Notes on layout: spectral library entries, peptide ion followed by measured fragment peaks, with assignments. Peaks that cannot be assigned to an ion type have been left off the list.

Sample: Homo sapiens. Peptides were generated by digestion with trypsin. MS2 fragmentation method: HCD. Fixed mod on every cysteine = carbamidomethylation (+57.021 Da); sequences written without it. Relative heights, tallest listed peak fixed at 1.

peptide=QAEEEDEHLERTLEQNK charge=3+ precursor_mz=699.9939
101.071 , 0.03 <a(1)>
102.056 , 0.10 <imm. E>
110.071 , 0.07 <imm. H>
129.102 , 0.18 <y(1)-H2O>
130.086 , 0.06 <y(1)-NH3>
147.112 , 0.16 <y(1)>
172.107 , 0.07 <a(2)>
182.092 , 0.06 <b(2)-H2O>
183.077 , 0.10 <b(2)-NH3>
201.087 , 0.05 <internal AE>
240.098 , 0.07 <internal EQ-H2O>
241.081 , 0.08 <internal EE-H2O>
258.108 , 0.06 <internal EQ>
259.091 , 0.05 <internal EE>
261.155 , 0.08 <y(2)>
267.107 , 0.02 <internal EH>
312.118 , 0.07 <b(3)-NH3>
565.810 , 0.06 <y(9)^2>
693.992 , 0.58 <p-H2O^3>
694.323 , 1.00 <p-NH3^3>
756.375 , 0.12 <y(12)^2>
812.388 , 0.03 <y(13)-NH3^2>
820.898 , 0.10 <y(13)^2>
876.408 , 0.05 <y(14)-H2O^2>
885.421 , 0.17 <y(14)^2>
910.414 , 0.06 <b(15)-H2O^2>
910.894 , 0.03 <b(15)-NH3^2>
941.422 , 0.06 <y(15)-NH3^2>
949.940 , 0.14 <y(15)^2>
967.916 , 0.05 <b(16)-NH3^2>
985.457 , 0.06 <y(16)^2>
Est. probability: 99%

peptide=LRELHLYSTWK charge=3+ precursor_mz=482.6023
110.072 , 0.36 <imm. H>
129.103 , 0.29 <y(1)-H2O>
130.087 , 0.32 <y(1)-NH3>
136.076 , 0.16 <imm. Y>
147.113 , 0.30 <y(1)>
159.092 , 0.67 <imm. W>
249.160 , 0.09 <internal LY-CO>
251.150 , 0.05 <internal LH>
253.166 , 0.06 <b(2)-NH3>
260.140 , 0.04 <internal TW-CO>
270.194 , 0.05 <b(2)>
277.154 , 0.04 <internal LY>
288.134 , 0.05 <internal TW>
316.166 , 0.04 <y(2)-NH3>
325.193 , 1.00 <b(5)^2>
333.193 , 0.23 <y(2)>
334.139 , 0.10 <internal YST-H2O>
352.151 , 0.03 <internal YST>
371.240 , 0.06 <a(3)>
381.735 , 0.48 <b(6)^2>
399.237 , 0.16 <b(3)>
434.240 , 0.12 <y(3)>
463.267 , 0.31 <b(7)^2>
467.741 , 0.09 <y(7)^2>
476.931 , 0.06 <p-NH3^3>
484.328 , 0.14 <a(4)>
497.778 , 0.22 <b(8)-H2O^2>
506.783 , 0.12 <b(8)^2>
512.319 , 0.42 <b(4)>
521.273 , 0.35 <y(4)>
524.283 , 0.03 <y(8)^2>
548.302 , 0.12 <b(9)-H2O^2>
557.306 , 0.03 <b(9)^2>
557.806 , 0.04 <b(9)^2 isotope>
621.383 , 0.13 <a(5)>
632.354 , 0.04 <b(5)-NH3>
649.378 , 0.97 <b(5)>
666.326 , 0.03 <y(5)-H2O>
684.336 , 0.64 <y(5)>
762.464 , 0.21 <b(6)>
797.419 , 0.40 <y(6)>
925.523 , 0.06 <b(7)>
1085.604 , 0.04 <a(9)>
1095.592 , 0.07 <b(9)-H2O>
1113.599 , 0.06 <b(9)>
Est. probability: 99%